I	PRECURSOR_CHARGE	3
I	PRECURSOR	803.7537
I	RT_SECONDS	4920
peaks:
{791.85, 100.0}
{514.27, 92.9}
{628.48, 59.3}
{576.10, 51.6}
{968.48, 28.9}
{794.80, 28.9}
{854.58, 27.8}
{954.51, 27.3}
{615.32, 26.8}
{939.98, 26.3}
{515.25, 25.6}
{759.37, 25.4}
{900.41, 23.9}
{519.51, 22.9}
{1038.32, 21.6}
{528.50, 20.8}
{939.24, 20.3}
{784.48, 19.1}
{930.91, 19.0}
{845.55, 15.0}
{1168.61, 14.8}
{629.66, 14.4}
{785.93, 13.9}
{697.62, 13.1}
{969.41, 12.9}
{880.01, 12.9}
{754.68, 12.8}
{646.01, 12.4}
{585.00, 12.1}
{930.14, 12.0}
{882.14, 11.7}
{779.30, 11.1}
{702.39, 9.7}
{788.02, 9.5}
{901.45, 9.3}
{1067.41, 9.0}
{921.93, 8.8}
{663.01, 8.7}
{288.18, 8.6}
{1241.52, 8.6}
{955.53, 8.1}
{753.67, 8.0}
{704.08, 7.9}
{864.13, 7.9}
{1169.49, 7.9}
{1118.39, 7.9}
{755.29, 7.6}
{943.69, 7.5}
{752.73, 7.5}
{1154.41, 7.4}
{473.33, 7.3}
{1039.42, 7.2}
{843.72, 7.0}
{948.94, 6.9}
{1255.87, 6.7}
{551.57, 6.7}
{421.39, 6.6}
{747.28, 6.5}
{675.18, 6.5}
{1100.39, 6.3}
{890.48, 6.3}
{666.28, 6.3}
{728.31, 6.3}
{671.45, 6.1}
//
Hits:
1. (tmt)-TAPTALGITLSSS(ph)PTSTPELR	90%
2. (tmt)-TAPTALGITLSS(ph)SPTSTPELR	5%
Formula: C98[13C]4H175N25[15N]O38P
Theoretical neutral mass: 2408.2403 Da
Explained intensity: 46%
Bonds covered: 11 of 20
Source protein: Multiple PDZ domain protein (MPDZ, O75970)
Location: 342-362
Protein's organism: Homo sapiens
Precursor neutral mass: 2408.239 Da
Stretches of unproven order: T1-A5, G7-I8, T9-L10, P14-T15, P18-E19, L20-R21
Fragment assignments (best match): 288.18: y2, 514.27: y4, 515.25: y4 isotope, 576.10: b10-H2O++, 585.00: b10++, 615.32: y5, 628.48: b11++, 663.01: b12-H2O++, 671.45: b5, 702.39: y6, 728.31: y13++, 784.48: b6, 845.55: b15-H2O++, 854.58: b15++, 900.41: y8, 901.45: y8 isotope, 948.94: b17++, 954.51: b8, 955.53: b8 isotope, 1067.41: y9, 1154.41: y10, 1168.61: b10, 1169.49: b10 isotope, 1241.52: y11

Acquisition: Source species: Homo sapiens. Conditions of this sample: strain: HEK293T; material: cells; extract: phosphopeptide enrichment (Fe-NTA); fraction: 6. Enzymatic digestion was performed using trypsin. The instrument in this experiment was Orbitrap Fusion Lumos; ions were fragmented by CID. Fragments were measured at unit resolution, so match them within 0.5 m/z.